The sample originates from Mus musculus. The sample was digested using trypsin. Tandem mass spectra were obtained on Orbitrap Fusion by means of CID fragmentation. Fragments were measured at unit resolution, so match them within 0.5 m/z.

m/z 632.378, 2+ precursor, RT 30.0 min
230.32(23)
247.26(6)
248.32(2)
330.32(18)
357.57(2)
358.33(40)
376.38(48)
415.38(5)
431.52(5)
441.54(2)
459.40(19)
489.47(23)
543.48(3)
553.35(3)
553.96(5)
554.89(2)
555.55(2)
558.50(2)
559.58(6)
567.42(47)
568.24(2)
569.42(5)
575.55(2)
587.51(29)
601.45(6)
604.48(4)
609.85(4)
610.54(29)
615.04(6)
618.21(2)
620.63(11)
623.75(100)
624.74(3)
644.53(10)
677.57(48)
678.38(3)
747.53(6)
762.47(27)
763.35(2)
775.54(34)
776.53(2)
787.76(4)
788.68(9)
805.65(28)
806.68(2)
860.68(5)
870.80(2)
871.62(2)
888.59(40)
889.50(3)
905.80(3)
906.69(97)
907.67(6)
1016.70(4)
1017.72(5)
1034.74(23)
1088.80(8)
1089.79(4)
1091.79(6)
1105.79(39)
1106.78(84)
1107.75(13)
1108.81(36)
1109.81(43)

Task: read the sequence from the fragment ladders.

The precursor sits at m/z 632.378 with charge 2+, so the neutral mass is 1262.741 Da.

The y ions, taken from the C-terminus, build up from water plus a proton (19.018):
y1 376.38: +357.36 = K(+229.16)
y2 489.47: +113.09 = L/I
y3 620.63: +131.16 = M
y4 677.57: +56.94 = G
y5 805.65: +128.08 = Q
y6 906.69: +101.04 = T
From the last y ion to the whole peptide (MH+): 357.06 = Q with the terminal +229.16

The b series is read from the N-terminus and starts from a proton (1.007):
b1 358.33: +357.32 = Q with the terminal +229.16
b2 459.40: +101.07 = T
b3 587.51: +128.11 = Q
b4 644.53: +57.02 = G
b5 775.54: +131.01 = M
b6 888.59: +113.05 = L/I
Subtracting water and the last b ion from MH+: 357.15 = K(+229.16)

Peptide: [+229.1629]-QTQGMIK[+229.1629] | calculated mass: 1262.742 Da. The steps do not tell L from I, so the letters chosen there are not shown by the ladders.

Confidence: 99%
Peak assignments: precursor-H2O²⁺ 623.75 | y6 906.69 | y4 677.57 | y1 376.38 | b1 358.33 | b6 888.59 | b5 775.54 | b3 587.51 | y5 805.65 | y2 489.47 | b2 459.40 | a1 330.32 | y3 620.63 | b4 644.53 | y5-NH3 788.68 | a3 559.58 | a5 747.53 | y6 iso1 907.67 | a6 860.68 | b3-H2O 569.42 | a2 431.52 | b6 iso1 889.50 | y4 iso1 678.38 | y5 iso1 806.68 | b5 iso1 776.53